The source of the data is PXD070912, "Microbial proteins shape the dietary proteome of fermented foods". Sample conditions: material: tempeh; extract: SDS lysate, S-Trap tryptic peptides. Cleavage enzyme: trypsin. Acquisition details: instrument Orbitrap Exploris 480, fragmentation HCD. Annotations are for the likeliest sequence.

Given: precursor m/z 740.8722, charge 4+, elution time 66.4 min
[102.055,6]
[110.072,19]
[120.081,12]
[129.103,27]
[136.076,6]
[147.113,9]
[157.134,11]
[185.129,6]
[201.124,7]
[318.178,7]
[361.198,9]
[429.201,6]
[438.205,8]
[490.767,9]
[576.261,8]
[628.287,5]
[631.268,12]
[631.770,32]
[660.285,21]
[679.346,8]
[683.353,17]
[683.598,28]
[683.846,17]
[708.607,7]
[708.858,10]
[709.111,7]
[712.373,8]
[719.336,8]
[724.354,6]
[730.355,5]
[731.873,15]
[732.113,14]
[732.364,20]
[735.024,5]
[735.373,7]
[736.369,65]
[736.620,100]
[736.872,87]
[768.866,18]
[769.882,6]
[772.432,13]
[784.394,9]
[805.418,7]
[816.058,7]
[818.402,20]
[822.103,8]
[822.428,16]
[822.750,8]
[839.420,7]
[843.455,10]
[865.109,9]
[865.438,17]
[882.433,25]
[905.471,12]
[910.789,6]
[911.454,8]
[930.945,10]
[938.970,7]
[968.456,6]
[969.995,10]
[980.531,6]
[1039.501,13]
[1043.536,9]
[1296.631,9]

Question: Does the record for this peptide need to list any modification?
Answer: None.

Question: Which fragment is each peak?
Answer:
y1 +K	147.113
y3 +GN	318.178
y8	772.432
y9 +A	843.455
y10 +H	980.531
y10²⁺	490.767
y14²⁺	712.373
y16²⁺ +AD	805.418
y18²⁺ +SL	905.471
y19²⁺ +E	969.995
y20²⁺ +F	1043.536
y23³⁺ +GAH	784.394
y24³⁺ +L	822.103
y25³⁺ +E	865.109
y26³⁺ +H	910.789
y27⁴⁺ +T	708.607
b8²⁺	438.205
b10²⁺ +FE	576.261
b20³⁺	730.355
y1-H2O	129.103
b8-H2O²⁺	429.201
a1	102.055
p-H2O⁴⁺	736.369
p-NH3⁴⁺	736.620
Imm-H	110.072
Imm-F	120.081
y27⁴⁺ isotope	708.858
y27⁴⁺ 2nd isotope	709.111
p-NH3⁴⁺ isotope	736.872
y25³⁺ isotope	865.438

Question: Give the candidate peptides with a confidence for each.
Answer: ETHELGAHFESLADKVTDHAAANVVGNK - almost certain, 99%